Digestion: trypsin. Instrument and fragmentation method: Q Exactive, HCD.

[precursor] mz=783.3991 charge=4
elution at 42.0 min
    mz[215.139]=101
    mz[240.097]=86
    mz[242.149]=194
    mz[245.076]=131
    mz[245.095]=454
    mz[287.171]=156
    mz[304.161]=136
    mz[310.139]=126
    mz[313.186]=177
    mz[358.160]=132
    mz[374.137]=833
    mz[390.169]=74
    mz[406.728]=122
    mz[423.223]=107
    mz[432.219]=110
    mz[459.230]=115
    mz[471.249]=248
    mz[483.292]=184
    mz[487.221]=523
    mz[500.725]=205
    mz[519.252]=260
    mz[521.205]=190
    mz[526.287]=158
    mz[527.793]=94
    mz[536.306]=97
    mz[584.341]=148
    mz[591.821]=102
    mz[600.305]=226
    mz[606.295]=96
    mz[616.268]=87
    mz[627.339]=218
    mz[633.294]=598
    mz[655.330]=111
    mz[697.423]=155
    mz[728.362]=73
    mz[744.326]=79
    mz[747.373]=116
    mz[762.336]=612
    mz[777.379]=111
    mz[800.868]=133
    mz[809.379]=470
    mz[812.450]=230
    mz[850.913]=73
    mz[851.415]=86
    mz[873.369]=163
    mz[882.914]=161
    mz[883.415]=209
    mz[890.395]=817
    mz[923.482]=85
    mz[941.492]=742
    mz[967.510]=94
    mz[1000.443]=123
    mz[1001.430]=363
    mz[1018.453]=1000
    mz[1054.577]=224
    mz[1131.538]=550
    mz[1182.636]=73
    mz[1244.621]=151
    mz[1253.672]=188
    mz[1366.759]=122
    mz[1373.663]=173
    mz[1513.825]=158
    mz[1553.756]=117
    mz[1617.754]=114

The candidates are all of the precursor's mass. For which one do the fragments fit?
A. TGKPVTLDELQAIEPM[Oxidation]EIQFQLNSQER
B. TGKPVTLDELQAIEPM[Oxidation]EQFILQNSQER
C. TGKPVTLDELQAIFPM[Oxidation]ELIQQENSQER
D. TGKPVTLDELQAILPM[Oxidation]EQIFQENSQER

C

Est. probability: 99%
Fragment assignments: 1018.453 = y8, 374.137 = int. PM[Oxidation]E, 890.395 = y7, 941.492 = b9, 762.336 = y6, 633.294 = y5, 1131.538 = y9, 487.221 = int. PM[Oxidation]EL, 809.379 = y13^2, 245.095 = int. PM[Oxidation], 1001.430 = y8-17, 519.252 = y4, 471.249 = b9^2, 812.450 = b8, 600.305 = int. PM[Oxidation]ELI, 1054.577 = b10, 627.339 = b12^2, 883.415 = y14^2 M+1, 500.725 = y8-18^2, 242.149 = b5^2, 521.205 = int. FPM[Oxidation]E, 1253.672 = b12, 483.292 = b5, 313.186 = int. LQA, 1373.663 = y11, 873.369 = y7-17, 882.914 = y14^2, 1513.825 = b14, 526.287 = int. PVTLD, 287.171 = b3, 697.423 = b7, 1244.621 = y10, 584.341 = b6, 304.161 = y2, 800.868 = y13-17^2, 358.160 = int. LDE, 245.076 = int. DE, 1000.443 = y8-18, 406.728 = b8^2, 1366.759 = b13, 1553.756 = y13-64, 1617.754 = y13, 777.379 = y13-64^2, 655.330 = int. PVTLDE, 432.219 = y3, 591.821 = b11^2, 215.139 = int. TL, 527.793 = b10^2, 616.268 = y5-17, 851.415 = y14-64^2 M+1, 923.482 = b9-18, 744.326 = y6-18, 390.169 = int. M[Oxidation]EL, 1182.636 = b11, 850.913 = y14-64^2, 728.362 = int. PM[Oxidation]ELIQ